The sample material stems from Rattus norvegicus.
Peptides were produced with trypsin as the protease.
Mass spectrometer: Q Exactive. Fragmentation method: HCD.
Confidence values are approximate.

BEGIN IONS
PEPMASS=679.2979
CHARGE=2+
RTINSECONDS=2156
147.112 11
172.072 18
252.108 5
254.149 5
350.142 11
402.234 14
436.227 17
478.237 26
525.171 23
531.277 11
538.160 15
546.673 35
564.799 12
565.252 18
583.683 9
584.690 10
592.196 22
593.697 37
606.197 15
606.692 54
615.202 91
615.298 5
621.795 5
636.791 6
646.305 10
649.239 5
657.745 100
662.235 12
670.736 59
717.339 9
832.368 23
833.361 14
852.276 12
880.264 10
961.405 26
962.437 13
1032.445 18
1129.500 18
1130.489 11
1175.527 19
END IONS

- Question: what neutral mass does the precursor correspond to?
  Evaluating 2 × (m/z − 1.00728) gives 1356.581 Da.

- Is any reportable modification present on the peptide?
  No, nothing to report.

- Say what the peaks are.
  961.405  y9
832.368  y8
172.072  b2
1129.500  y11
565.252  y11^2
1032.445  y10
402.234  y4
147.112  y1
531.277  y5
646.305  y6
717.339  y7

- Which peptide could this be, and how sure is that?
  NGGPAEDADEGPTK
Confidence: almost certain
Other possibilities: none

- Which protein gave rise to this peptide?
  Cell growth-regulating nucleolar protein (Lyar, Q6AYK5), residues 258 to 271.

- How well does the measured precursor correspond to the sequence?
  The expected m/z is 679.2970, making the error +1.4 ppm.

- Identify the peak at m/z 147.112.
  m/z 147.112 is due to y1, that is, the last residue (K), charge 1+.

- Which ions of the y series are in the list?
  y1, y4, y5, y6, y7, y8, y9, y10 and y11.